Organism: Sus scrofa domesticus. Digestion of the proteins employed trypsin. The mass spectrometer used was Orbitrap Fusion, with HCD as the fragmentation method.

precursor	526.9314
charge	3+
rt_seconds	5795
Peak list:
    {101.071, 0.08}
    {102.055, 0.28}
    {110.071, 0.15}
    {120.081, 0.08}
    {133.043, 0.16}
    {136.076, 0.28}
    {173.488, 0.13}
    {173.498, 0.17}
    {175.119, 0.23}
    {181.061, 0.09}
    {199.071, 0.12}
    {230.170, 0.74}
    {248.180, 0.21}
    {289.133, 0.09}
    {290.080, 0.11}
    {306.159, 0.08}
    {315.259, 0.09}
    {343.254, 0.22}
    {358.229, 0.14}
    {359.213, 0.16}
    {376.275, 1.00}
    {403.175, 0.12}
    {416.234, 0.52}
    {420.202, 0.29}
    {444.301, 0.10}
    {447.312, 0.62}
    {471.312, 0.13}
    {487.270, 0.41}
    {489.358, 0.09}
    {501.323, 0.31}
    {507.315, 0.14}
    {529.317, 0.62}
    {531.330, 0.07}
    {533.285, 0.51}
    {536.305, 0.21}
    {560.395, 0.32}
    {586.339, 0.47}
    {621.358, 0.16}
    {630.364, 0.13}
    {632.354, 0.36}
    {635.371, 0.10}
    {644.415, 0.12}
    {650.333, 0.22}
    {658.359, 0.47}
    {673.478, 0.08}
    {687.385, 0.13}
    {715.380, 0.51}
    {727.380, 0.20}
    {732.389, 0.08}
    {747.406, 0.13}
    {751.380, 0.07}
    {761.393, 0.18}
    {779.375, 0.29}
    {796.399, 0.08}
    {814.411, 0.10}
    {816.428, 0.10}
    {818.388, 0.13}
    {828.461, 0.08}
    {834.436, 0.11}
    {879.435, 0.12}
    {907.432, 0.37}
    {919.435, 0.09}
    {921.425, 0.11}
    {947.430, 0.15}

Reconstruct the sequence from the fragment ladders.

Precursor m/z 526.9314 at 3+ works out to 1577.772 Da neutral mass.

y series, read from the C-terminus, beginning at water plus a proton (19.018):
y1 175.119: +156.101 = R
y2 306.159: +131.040 = M
y3 420.202: +114.043 = N
y4 533.285: +113.083 = L/I
y5 632.354: +99.069 = V
y6 761.393: +129.039 = E
y7 921.425: +160.032 = C(+57.02)
What remains between the final y ion and the whole peptide (MH+)? 657.35 = an unread stretch

Series: b; read from: N-terminus; start: a proton (1.007):
b1 359.213: +358.206 = E with the terminal +229.16
b2 416.234: +57.021 = G
b3 529.317: +113.083 = L/I
b4 658.359: +129.042 = E
b5 818.388: +160.029 = C(+57.02)
b6 947.430: +129.042 = E

Peptide match (+229.16)-EGIEC(+57.02)EVINMR; calc. mass 1577.774 Da. The ladders do not distinguish L from I.

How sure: 0.99
Annotated peaks:
m/z 102.055: E immonium
m/z 133.043: C(cam) immonium
m/z 175.119: y1
m/z 230.170: whole tag
m/z 289.133: y2-NH3
m/z 306.159: y2
m/z 359.213: b1
m/z 403.175: y3-NH3
m/z 416.234: b2
m/z 420.202: y3
m/z 501.323: a3
m/z 529.317: b3
m/z 533.285: y4
m/z 630.364: a4
m/z 632.354: y5
m/z 658.359: b4
m/z 761.393: y6
m/z 818.388: b5
m/z 919.435: a6
m/z 921.425: y7
m/z 947.430: b6
Looks chimeric with: (+229.16)-QEYEQLIAK(+229.16) (3+, m/z 527.31): y1 376.275, y2 447.312, b2 487.270, y3 560.395, b3 650.333, y4 673.478, b4 779.375, b5 907.432